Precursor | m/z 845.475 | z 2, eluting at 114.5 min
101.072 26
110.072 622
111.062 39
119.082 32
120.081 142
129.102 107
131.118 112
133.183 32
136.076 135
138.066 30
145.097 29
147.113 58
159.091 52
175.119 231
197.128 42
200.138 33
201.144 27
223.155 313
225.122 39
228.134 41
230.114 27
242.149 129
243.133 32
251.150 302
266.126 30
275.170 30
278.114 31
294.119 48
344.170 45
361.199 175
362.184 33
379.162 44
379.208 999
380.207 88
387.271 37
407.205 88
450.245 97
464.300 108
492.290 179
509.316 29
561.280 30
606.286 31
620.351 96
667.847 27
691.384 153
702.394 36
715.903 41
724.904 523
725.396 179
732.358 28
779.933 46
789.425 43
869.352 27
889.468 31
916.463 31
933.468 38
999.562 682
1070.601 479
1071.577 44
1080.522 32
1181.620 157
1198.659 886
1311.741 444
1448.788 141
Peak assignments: y1+ +R = 175.119 | y3+ +LV = 387.271 | y5+ +WE = 702.394 | y6+ +S = 789.425 | y8+ +PL = 999.562 | y9+ +A = 1070.601 | y10+ +Q = 1198.659 | y11+ +I = 1311.741 | y12+ +H = 1448.788 | y12++ = 724.904 | b2+ +LQ = 242.149 | b3+ +H = 379.208 | b4+ +I = 492.290 | b5+ +Q = 620.351 | b6+ +A = 691.384 | y10-NH3+ = 1181.620 | y12-H2O++ = 715.903 | y13-H2O++ = 779.933 | b2-NH3+ = 225.122 | b3-H2O+ = 361.199 | b3-NH3+ = 362.184 | a4+ = 464.300 | int HI-CO = 223.155 | int EL = 243.133 | int HI = 251.150 | int QH = 266.126 | int HIQA = 450.245 | immonium Q = 101.072 | immonium H = 110.072 | immonium W = 159.091
Top candidate: LQHIQAPLSWELVR
Posterior probability: 99%
Modified residues: none
Calculated mass: 1688.9362 Da
Backbone bonds with an ion: 9 of 13
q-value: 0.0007
Neutral mass: 1688.935 Da
Residues the ladder does not order: L1-Q2, P7-L8, W10-E11, L12-V13

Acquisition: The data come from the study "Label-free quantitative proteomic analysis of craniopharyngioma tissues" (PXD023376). The specimen is from Homo sapiens. Label-free proteomic comparison of the two craniopharyngioma subtypes, adamantinomatous (ACP) and papillary (PCP), using frozen tumor tissue. Six ACP and six PCP tumors were each analysed by single-run LC-MS/MS to find subtype-associated protein changes. Experimental condition: material: tumor tissue; clinical group: papillary craniopharyngioma. The digest was prepared with trypsin. The instrument was Q Exactive Plus, and the fragmentation method was HCD.